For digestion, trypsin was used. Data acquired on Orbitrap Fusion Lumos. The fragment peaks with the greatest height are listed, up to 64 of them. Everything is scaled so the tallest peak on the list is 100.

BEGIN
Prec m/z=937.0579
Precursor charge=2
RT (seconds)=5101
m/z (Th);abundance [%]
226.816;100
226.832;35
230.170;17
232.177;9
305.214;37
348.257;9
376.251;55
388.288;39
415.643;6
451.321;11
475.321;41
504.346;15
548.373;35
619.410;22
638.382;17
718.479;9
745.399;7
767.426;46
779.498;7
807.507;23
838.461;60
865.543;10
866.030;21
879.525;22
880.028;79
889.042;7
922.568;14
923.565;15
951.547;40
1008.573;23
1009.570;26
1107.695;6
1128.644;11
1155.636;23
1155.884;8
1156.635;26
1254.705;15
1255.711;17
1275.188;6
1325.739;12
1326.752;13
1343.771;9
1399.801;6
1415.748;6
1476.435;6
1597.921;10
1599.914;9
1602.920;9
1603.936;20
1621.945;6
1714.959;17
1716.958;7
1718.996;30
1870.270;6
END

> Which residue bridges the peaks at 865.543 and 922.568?
Gap of 57.025 observed, consistent with residue mass 57.021 for glycine (G).

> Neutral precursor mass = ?
It comes to 1872.101 Da, via (m/z − 1.00728) × 2.

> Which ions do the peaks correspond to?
[(305.214, "whole tag"), (348.257, "a1"), (376.251, "b1"), (475.321, "b2"), (504.346, "int AK[TMTpro]"), (548.373, "y2"), (619.410, "y3"), (638.382, "b3"), (718.479, "y4"), (767.426, "b4"), (838.461, "b5"), (865.543, "y5"), (879.525, "b11++"), (922.568, "y6"), (923.565, "y6 13C"), (951.547, "b6"), (1008.573, "b7"), (1009.570, "b7 13C"), (1155.636, "b8"), (1156.635, "b8 13C"), (1254.705, "b9"), (1255.711, "b9 13C"), (1325.739, "b10"), (1326.752, "b10 13C")]

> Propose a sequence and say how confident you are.
[TMTpro]-AVYEAIGFVAK[TMTpro]P - 0.99

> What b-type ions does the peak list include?
b1, b2, b3, b4, b5, b6, b7, b8, b9, b10 and b11.

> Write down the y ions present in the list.
y2, y3, y4, y5 and y6.

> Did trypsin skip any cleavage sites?
None.

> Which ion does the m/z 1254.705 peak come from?
The identity of the m/z 1254.705 peak is b9: the first 9 residues (AVYEAIGFV), charge 1+.